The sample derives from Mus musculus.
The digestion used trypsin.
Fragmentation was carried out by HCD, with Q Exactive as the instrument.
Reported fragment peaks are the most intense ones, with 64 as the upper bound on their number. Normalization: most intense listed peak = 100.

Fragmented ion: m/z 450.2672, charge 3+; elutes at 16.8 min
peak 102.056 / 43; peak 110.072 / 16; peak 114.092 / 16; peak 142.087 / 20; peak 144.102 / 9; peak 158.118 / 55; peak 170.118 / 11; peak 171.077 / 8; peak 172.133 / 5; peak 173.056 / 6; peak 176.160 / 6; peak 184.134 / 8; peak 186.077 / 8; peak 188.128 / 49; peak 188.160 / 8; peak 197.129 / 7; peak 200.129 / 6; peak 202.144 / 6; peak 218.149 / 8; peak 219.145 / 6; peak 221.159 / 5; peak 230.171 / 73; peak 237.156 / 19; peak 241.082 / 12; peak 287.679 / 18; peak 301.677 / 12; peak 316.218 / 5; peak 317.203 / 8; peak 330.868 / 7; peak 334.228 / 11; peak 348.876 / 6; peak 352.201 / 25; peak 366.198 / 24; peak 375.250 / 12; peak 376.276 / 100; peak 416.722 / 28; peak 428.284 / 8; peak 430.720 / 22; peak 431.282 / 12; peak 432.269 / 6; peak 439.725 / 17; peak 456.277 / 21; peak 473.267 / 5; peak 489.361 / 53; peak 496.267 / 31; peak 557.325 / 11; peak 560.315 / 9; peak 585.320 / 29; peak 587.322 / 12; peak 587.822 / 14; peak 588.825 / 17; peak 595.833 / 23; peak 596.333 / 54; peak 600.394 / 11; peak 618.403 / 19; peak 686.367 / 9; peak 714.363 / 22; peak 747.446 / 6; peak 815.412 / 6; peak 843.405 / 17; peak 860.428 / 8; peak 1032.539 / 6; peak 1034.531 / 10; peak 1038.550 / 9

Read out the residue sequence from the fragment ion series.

With m/z 450.2672 and charge 3+, the precursor has a neutral mass of 1347.780 Da.

y series (read from the C-terminus; start 19.018, water plus a proton):
y1 376.276: +357.258 = K(+229.16)
y2 489.361: +113.085 = L/I
y3 618.403: +129.042 = E
y4 747.446: +129.043 = E
Beyond the last y ion, up to the whole peptide (MH+): 601.34 = possibly W + W, after taking off the terminal +229.16

The b series is read from the N-terminus and starts from a proton (1.007):
b1 317.203: +316.196 = S with the terminal +229.16
b 860.428: +543.225 = an unread stretch
From the final b ion to the whole peptide (MH+ minus water): 470.35 = a gap that fits K(+229.16) + L/I (order open)

Joining the ladders at b 317.203 and y 747.446: 285.15 = a gap that fits E + R, or V + W (order open)

These steps get as far as (+229.16)-S[285.15 Da]EELK(+229.16), leaving the gaps open. L is written for L/I.

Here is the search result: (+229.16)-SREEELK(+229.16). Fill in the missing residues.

Gap 285.15 -> RE (285.144)
The peptide's calculated mass is 1347.776 Da.

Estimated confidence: very high, 99%
Identified fragments: y(1)+ at 376.28, y(2)+ at 489.36, y(3)+ at 618.40, y(4)+ at 747.45, b(1)+ at 317.20, b(2)++ at 237.16, b(3)++ at 301.68, b(4)++ at 366.20, b(5)+ at 860.43, b(5)++ at 430.72, y(3)-H2O+ at 600.39, b(2)-NH3+ at 456.28, b(3)-NH3+ at 585.32, b(4)-NH3+ at 714.36, b(5)-NH3+ at 843.41, E immonium at 102.06, intact tag at 230.17